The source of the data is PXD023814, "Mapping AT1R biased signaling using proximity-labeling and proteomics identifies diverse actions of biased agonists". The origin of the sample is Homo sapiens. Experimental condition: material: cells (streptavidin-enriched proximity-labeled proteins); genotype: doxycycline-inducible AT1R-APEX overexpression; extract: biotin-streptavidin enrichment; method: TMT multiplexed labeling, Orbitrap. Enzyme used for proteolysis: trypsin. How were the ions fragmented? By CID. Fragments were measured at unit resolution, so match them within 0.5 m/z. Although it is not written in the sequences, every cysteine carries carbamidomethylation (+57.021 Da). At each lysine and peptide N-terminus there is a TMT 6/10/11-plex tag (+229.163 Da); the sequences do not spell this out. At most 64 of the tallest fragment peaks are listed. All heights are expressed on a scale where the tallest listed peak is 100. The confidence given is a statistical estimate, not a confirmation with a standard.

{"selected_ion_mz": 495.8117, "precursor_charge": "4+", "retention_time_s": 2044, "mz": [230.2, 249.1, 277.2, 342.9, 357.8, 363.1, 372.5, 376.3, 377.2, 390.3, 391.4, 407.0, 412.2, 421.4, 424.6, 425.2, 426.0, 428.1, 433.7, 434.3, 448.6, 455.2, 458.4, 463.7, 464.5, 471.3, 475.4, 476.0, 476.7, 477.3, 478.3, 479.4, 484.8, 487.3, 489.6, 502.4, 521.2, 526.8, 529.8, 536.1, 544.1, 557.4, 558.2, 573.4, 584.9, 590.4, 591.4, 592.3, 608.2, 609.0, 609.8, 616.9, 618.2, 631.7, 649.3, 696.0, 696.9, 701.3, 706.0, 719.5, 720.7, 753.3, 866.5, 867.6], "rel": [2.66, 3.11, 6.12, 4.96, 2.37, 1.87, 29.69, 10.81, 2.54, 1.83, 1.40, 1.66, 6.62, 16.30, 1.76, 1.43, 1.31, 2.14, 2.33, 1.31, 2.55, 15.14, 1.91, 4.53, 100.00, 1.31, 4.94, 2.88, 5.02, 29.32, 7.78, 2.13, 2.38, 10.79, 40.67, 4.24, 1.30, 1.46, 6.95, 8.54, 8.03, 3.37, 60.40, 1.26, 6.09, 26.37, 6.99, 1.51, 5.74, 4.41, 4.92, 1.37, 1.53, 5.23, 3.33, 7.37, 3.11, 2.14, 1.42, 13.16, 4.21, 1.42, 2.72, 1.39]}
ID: PKPPVHFEITK
Assignment confidence: very strong
PTMs: only the fixed ones; Precursor error: +0.0 ppm; Bonds covered: 6 of 10; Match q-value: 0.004; Protein's organism: Homo sapiens; Order taken from the database: P1-V5
Fragment matches: 372.5 is b6 3+ | 376.3 is y1 | 377.2 is y1 iso1 | 421.4 is b7 3+ | 464.5 is b8 3+ | 477.3 is y2 | 478.3 is y2 iso1 | 489.6 is b5 2+ | 502.4 is y6 2+ | 536.1 is b10 3+ | 558.2 is b6 2+ | 590.4 is y3 | 591.4 is y3 iso1 | 696.0 is b8 2+ | 719.5 is y4 | 866.5 is y5 | 867.6 is y5 iso1